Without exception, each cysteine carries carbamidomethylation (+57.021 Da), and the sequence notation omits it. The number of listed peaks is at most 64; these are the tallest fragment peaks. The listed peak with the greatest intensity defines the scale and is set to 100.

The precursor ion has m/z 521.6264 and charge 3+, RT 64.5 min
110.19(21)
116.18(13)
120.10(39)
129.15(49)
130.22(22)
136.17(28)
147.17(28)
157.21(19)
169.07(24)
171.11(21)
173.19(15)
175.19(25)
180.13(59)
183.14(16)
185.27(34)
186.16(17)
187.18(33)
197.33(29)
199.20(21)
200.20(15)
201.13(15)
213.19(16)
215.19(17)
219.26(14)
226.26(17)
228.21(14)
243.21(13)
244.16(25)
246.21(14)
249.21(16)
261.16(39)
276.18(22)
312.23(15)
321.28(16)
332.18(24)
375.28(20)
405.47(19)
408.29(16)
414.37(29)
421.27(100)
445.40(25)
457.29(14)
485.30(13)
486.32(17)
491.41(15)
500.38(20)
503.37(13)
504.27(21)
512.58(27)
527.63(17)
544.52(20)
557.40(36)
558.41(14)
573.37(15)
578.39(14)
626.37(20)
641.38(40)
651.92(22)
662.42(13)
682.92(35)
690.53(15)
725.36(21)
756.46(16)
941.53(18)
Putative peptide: LM[Oxidation]FTIGKDPVIANK (firm, 99%)
Formula: C71H119N17O20S; Mass error: +2.3 ppm; Backbone bonds with an ion: 8 of 13; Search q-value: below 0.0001; Order not shown by the fragments: M2-F3, T4-I5, G6-K7, P9-V10, A12-N13
Annotated peaks: y1-H2O+ at 129.15, y6+ at 641.38, Imm-F at 120.10, y2+ or b2+ at 261.16, y1+ at 147.17, y4+ at 445.40, y2-NH3+ or b2-NH3+ at 244.16, y3+ at 332.18, y12++ or b12++ at 651.92, y13++ at 725.36, y9+ at 941.53, y7+ at 756.46, b3+ at 408.29, y6++ at 321.28, y11++ at 578.39, b2-H2O+ or y2-H2O+ at 243.21

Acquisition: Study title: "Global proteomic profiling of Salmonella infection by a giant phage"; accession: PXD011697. Taxonomy: Salmonella phage SPN3US. Conditions of this sample: material: cells; medium: M9CA medium with glucose. Proteolytic enzyme: trypsin. Spectrometer: Orbitrap Fusion Lumos. Expect fragment mass errors of up to 0.5 m/z.